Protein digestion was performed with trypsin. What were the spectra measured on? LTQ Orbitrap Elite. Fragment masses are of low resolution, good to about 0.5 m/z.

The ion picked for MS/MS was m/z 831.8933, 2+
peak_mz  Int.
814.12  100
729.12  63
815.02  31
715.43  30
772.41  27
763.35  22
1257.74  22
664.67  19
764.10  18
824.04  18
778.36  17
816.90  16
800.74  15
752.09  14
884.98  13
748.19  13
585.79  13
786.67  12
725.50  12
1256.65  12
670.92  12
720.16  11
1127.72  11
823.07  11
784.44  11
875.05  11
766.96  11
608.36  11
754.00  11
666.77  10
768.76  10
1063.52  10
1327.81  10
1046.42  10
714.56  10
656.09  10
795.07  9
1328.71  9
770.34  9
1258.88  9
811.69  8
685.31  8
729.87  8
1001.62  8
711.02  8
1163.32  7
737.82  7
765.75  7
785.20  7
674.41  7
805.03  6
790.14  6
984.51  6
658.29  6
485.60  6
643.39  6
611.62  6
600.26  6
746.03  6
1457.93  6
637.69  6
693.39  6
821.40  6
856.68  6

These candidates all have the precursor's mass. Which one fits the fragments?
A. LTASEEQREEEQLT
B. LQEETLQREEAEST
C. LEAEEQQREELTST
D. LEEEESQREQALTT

Option B: LQEETLQREEAEST. Matches among the b and y ions: 3 for A, 10 for B, 4 for C and 4 for D.

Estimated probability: 0.99
Explained peaks: b12++ 729.12, b10 1256.65, b9 1127.72, prec-H2O++ 823.07, b11 1327.81, b6 714.56, b11 M+1 1328.71, y7 821.40